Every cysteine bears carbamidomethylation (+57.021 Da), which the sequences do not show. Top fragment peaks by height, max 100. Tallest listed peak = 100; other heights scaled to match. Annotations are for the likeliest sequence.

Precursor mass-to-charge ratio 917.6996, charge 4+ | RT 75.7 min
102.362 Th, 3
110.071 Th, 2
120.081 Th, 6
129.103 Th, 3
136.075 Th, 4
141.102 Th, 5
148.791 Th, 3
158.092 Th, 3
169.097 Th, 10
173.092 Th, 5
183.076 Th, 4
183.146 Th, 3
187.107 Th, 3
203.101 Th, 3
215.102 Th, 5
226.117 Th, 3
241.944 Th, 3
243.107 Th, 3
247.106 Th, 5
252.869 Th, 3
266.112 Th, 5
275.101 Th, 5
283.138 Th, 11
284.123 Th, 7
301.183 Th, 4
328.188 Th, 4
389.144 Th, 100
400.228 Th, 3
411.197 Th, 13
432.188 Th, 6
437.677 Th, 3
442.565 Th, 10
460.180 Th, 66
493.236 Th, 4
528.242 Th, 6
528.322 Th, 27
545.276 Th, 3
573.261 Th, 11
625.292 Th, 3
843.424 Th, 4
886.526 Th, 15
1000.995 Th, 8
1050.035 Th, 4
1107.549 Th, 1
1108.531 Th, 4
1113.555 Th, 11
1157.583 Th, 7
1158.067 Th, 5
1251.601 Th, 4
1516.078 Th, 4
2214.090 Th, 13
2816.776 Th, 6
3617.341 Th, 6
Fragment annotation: 110.071 = Imm-H | 120.081 = Imm-F | 129.103 = y1-H2O | 136.075 = Imm-Y | 141.102 = internal AP-CO | 169.097 = internal AP | 173.092 = internal AT | 187.107 = y2-NH3 | 215.102 = internal VD | 243.107 = internal NQ | 247.106 = a2 | 275.101 = b2 | 283.138 = internal PAN | 301.183 = y3 | 389.144 = b3 | 411.197 = internal PANQ | 432.188 = a4 | 460.180 = b4 | 528.322 = y5 | 573.261 = b5 | 625.292 = internal PANQVD | 843.424 = y8 | 1050.035 = y19^2 | 1107.549 = y20^2 | 1113.555 = y11 | 2214.090 = y20
Best hit: [-17.0265]-QYNAIEATAPANQVDVLLFNDFHGNVAEDARPGK
Estimated probability: 90%
Competing matches: -
Error: -0.3 ppm; Intensity explained: 72%; Backbone bonds with an ion: 10 of 33; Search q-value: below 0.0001; From protein: 5'-Nucleotidase C-terminal domain-containing protein (HMPREF9195_01411, A0AA87NRB0); Stretches of unproven order: Q1-Y2, E6-V14, V16-H23, G24-V26, A27-D29, A30-R31, P32-K34

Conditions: Experimental condition: material: cell pellet. Digestion: trypsin. Spectra from Q Exactive.